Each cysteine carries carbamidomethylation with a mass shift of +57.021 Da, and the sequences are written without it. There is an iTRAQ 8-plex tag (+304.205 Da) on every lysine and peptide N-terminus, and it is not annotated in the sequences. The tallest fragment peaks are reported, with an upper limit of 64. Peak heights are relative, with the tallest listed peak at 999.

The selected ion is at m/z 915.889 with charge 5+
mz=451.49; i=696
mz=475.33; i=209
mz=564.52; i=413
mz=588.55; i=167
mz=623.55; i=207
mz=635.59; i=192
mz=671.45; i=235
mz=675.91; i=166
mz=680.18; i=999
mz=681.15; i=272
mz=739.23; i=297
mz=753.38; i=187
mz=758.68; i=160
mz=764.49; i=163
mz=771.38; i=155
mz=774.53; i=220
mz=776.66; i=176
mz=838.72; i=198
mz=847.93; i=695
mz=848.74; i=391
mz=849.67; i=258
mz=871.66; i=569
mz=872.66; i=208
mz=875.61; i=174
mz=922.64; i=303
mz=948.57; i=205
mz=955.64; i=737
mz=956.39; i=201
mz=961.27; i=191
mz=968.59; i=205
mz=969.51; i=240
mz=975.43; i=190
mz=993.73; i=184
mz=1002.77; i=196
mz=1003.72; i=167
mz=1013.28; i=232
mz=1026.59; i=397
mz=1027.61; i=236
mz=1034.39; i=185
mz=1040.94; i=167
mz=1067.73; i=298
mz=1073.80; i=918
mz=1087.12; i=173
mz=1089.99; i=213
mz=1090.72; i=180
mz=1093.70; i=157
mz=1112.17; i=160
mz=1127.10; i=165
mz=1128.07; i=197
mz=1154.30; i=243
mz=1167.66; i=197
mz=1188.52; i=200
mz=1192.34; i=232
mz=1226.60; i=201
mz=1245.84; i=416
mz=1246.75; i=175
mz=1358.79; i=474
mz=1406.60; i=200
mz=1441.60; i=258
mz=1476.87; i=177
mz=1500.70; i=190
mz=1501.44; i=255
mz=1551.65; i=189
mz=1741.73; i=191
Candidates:
* AVITSLLDQIPEM(+15.99)FADTRETETVFAPVIQAGM(+15.99)EALK (99%)
Modifications: oxidation on M13 and oxidation on M32; Calculated mass: 4574.4113 Da; Bonds covered: 17 of 35; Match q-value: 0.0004; Neutral mass: 4574.409 Da
Fragment ions: 451.49 y1 | 475.33 b2 | 564.52 y2 | 588.55 b3 | 635.59 y3 | 671.45 b4-H2O | 680.18 b10²⁺ | 739.23 y11²⁺ | 764.49 y4 | 774.53 y12²⁺ | 776.66 b5 | 847.93 y13²⁺ | 871.66 b6-H2O | 872.66 b6-H2O 13C | 968.59 y6 | 1002.77 b7 | 1128.07 y18²⁺ | 1167.66 y8 | 1192.34 y29³⁺ | 1226.60 b19²⁺ | 1245.84 b9 | 1246.75 b9 13C | 1358.79 b10 | 1441.60 b23²⁺ | 1476.87 y11

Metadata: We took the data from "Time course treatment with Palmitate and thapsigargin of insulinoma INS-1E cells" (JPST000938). The biological material was derived from Rattus rattus. Sample details: material: INS-1E insulinoma cells; strain: INS-1E. The peptides result from digestion with trypsin. Fragmentation by CID; spectra measured on LTQ Orbitrap Velos. Fragment m/z values are accurate only to about 0.5.